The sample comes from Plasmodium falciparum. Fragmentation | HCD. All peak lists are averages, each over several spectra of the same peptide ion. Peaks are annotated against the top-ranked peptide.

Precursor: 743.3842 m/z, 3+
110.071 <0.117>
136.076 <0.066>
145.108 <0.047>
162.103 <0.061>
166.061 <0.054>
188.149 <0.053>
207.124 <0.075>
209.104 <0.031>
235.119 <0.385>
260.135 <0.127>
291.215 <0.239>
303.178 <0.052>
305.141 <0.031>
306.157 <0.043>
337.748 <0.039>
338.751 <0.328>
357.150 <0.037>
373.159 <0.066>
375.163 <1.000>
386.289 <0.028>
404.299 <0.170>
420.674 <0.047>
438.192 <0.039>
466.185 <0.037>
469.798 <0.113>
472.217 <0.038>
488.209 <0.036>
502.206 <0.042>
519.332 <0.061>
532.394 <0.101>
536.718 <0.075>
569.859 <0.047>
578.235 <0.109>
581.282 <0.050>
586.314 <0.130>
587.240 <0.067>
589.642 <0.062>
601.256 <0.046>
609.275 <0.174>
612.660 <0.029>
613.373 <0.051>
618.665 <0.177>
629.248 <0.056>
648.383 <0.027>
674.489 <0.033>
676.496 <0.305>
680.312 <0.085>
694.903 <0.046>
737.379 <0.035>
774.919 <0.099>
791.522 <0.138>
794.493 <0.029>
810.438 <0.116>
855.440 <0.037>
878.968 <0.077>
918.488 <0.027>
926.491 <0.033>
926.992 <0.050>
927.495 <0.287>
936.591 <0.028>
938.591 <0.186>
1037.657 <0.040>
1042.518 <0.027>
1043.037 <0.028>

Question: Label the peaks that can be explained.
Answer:
mz,ion
291.215,y1
404.299,y2
676.496,y3
338.751,y3++
791.522,y4
938.591,y5
469.798,y5++
1037.657,y6
519.332,y6++
569.859,y7++
613.373,y8++
694.903,y9++
774.919,y10++
810.438,y11++
878.968,y12++
586.314,y12+++
927.495,y13++
618.665,y13+++
260.135,b1
375.163,b2
472.217,b3
609.275,b4
305.141,b4++
680.312,b5
420.674,b6++
502.206,b7++
386.289,y2-H2O
918.488,y13-H2O++
357.150,b2-H2O
536.718,b8-H2O++
587.240,b9-H2O++
581.282,a4
737.379,parent-H2O+++
207.124,int PH-CO
209.104,int HA
235.119,int PH
306.157,int PHA
466.185,int PHAC[+57.0215]
629.248,int PHAC[+57.0215]Y
648.383,int FDK[+144.1021]L
110.071,H immonium
136.076,Y immonium
145.108,cleaved tag

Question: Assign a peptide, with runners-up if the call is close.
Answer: [+144.1021]-DDPHAC[+57.0215]YSTVFDK[+144.1021]LK[+144.1021] (secure, 99%)